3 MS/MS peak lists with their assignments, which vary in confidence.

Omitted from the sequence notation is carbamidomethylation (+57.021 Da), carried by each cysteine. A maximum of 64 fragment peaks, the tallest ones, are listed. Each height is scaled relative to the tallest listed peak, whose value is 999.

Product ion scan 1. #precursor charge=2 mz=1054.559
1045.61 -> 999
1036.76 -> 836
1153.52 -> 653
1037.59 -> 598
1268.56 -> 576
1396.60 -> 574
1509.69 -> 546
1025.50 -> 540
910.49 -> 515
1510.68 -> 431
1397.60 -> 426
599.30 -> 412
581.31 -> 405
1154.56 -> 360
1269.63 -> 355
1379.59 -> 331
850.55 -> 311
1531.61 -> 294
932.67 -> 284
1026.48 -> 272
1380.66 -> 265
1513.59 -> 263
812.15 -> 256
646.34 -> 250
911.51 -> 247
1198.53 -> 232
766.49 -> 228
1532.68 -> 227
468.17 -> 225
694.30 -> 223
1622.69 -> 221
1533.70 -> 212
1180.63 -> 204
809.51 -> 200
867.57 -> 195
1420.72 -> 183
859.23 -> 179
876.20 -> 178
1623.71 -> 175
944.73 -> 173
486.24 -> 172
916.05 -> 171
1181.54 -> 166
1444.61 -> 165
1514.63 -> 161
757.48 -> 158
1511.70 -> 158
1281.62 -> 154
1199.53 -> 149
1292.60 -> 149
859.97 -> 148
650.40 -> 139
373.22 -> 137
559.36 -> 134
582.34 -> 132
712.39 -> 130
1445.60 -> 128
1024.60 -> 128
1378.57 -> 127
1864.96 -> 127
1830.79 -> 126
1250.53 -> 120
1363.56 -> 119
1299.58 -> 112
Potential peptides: {"[Delta:H(2)C(2)]-AM[Oxidation]LQLLQDKDTYSWLLK": "65%", "another sequence or form": "35%"}
Peaks accounted for:
y3 373.22
b4-H2O 468.17
b4 486.24
y4 559.36
b5-H2O 581.31
b5-H2O 13C 582.34
b5 599.30
y5 646.34
b11++ 650.40
b6-H2O 694.30
b6 712.39
y6 809.51
y13++ 812.15
y14++ 876.20
y7 910.49
y7 13C 911.51
y15++ 932.67
y8 1025.50
y8 13C 1026.48
precursor-H2O++ 1045.61
y9 1153.52
y9 13C 1154.56
b10-H2O 1180.63
b10 1198.53
b10 13C 1199.53
y10-H2O 1250.53
y10 1268.56
y10 13C 1269.63
b11-H2O 1281.62
b11 1299.58
y11-H2O 1378.57
y11-NH3 1379.59
y11-NH3 13C 1380.66
y11 1396.60
y11 13C 1397.60
b12-H2O 1444.61
y12 1509.69
y12 13C 1510.68
b13-H2O 1531.61
y13 1622.69
y13 13C 1623.71
b15-H2O 1830.79

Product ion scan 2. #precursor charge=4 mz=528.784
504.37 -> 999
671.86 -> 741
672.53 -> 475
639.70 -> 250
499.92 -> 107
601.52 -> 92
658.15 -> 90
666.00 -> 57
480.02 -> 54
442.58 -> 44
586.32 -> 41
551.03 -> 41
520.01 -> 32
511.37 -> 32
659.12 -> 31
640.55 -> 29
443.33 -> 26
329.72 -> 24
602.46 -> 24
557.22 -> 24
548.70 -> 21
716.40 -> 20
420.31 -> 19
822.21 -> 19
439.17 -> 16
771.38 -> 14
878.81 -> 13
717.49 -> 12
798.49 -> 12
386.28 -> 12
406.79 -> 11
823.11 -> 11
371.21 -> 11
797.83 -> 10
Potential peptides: {"VPCLAEKLTSELITHICK": "99%"}
Peaks accounted for:
y5++ 329.72
y9++ 551.03
y4 557.22
y10++ 601.52
y16+++ 639.70
y5 or y11++ 658.15
y17+++ or b12++ 671.86

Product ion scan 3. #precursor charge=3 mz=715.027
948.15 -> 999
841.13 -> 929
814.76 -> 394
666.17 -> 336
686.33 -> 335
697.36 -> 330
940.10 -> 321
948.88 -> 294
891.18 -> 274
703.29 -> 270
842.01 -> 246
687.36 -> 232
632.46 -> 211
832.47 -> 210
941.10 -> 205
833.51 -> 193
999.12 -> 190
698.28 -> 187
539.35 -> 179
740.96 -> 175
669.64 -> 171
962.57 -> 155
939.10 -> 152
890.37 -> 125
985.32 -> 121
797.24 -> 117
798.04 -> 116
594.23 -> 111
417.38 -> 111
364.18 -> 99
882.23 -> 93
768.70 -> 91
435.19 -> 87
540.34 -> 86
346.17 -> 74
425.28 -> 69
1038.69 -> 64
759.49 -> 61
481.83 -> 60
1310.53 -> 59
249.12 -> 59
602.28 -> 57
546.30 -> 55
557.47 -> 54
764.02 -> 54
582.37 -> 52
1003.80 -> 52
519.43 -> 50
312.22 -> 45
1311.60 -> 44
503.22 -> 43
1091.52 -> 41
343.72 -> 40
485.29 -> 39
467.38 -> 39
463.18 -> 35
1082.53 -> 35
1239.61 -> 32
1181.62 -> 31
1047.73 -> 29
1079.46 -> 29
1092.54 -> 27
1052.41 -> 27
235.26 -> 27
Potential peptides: {"FTDVSIKNFEEFFNLHR": "99%"}
Peaks accounted for:
b2 249.12
y2 312.22
y5++ 343.72
b3-H2O 346.17
b3 364.18
y6++ 417.38
y3 425.28
a4 435.19
b4 463.18
y7++ 481.83
y4 539.35
y4 13C 540.34
y8++ 546.30
b10-H2O++ 582.37
y14+++ 594.23
y15+++ 632.46
y16+++ 666.17
y5 686.33
y11++ 740.96
y12++ 797.24
y13++ 841.13
y14++ 890.37
y15-H2O++ 939.10
y15++ 948.15
y7 962.57
b16++ 985.32
b9 1052.41
y8 1091.52
y8 13C 1092.54
b10 1181.62
b11 1310.53
b11 13C 1311.60

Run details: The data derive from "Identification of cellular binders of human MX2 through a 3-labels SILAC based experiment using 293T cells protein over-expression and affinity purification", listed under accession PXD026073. The sample comes from Homo sapiens. The sample: strain: 293T; material: cell lysate; extract: streptavidin affinity purification. The protease used was trypsin. Instrument | LTQ Orbitrap Velos. Fragment tolerance: 0.5 m/z.